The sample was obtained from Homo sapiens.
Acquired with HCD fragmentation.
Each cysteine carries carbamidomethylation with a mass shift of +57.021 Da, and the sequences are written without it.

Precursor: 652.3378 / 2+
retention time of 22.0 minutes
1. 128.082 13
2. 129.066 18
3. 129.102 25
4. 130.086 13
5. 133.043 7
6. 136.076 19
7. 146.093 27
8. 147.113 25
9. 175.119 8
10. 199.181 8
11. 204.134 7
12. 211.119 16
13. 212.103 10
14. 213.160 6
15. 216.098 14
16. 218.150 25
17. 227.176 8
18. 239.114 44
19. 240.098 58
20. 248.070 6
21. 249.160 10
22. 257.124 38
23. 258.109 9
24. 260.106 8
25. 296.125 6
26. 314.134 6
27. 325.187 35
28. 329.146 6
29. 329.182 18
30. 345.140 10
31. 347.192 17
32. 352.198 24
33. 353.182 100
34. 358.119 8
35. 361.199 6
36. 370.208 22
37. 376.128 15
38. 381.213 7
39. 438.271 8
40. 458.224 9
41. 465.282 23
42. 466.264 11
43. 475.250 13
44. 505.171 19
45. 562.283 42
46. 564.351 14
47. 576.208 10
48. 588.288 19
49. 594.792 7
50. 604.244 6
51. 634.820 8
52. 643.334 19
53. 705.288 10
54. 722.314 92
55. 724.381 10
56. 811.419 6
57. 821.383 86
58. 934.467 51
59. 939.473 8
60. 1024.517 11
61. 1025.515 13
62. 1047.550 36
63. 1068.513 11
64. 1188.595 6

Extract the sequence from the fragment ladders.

Neutral mass 1302.661 Da (precursor m/z 652.3378, 2+).

Take water plus a proton (19.018) as the start and read the y series from the C-terminus:
y1 147.113: +128.095 = K
y2 218.150: +71.037 = A
y3 347.192: +129.042 = E
y4 475.250: +128.058 = Q
y5 562.283: +87.033 = S
y6 722.314: +160.031 = C(+57.02)
y7 821.383: +99.069 = V
y8 934.467: +113.084 = L/I
y9 1047.550: +113.083 = L/I
MH+ exceeds the last y ion by 256.12, corresponding to possibly Q + Q

From a start of one proton (1.007), the b ions read from the N-terminal end:
b2 257.124: +256.117 = possibly Q + Q
b3 370.208: +113.084 = L/I

These singly charged ions give only part of the sequence: <gap 256.117>LLVCSQEAK. Each L may be isoleucine.

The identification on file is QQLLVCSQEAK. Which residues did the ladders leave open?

256.117 = QQ (calculated 256.117)
The whole peptide comes to 1302.660 Da, against 1302.661 measured.

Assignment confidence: 99%
What each peak is:
- 147.113: y1+
- 218.150: y2+
- 347.192: y3+
- 475.250: y4+
- 562.283: y5+
- 722.314: y6+
- 821.383: y7+
- 934.467: y8+
- 1047.550: y9+
- 257.124: b2+
- 370.208: b3+
- 129.102: y1-H2O+
- 130.086: y1-NH3+
- 329.182: y3-H2O+
- 458.224: y4-NH3+
- 705.288: y6-NH3+
- 239.114: b2-H2O+
- 240.098: b2-NH3+
- 352.198: b3-H2O+
- 353.182: b3-NH3+
- 465.282: b4-H2O+
- 466.264: b4-NH3+
- 564.351: b5-H2O+
- 724.381: b6-H2O+
- 811.419: b7-H2O+
- 939.473: b8-H2O+
- 1068.513: b9-H2O+
- 643.334: p-H2O++
- 199.181: LL-CO internal
- 213.160: LV internal
- 216.098: SQ internal
- 227.176: LL internal
- 248.070: CS internal
- 258.109: QE internal
- 260.106: VC internal
- 329.146: QEA internal
- 345.140: SQE internal
- 358.119: CSQ-H2O internal
- 376.128: CSQ internal
- 505.171: CSQE internal
- 133.043: immonium C(cam)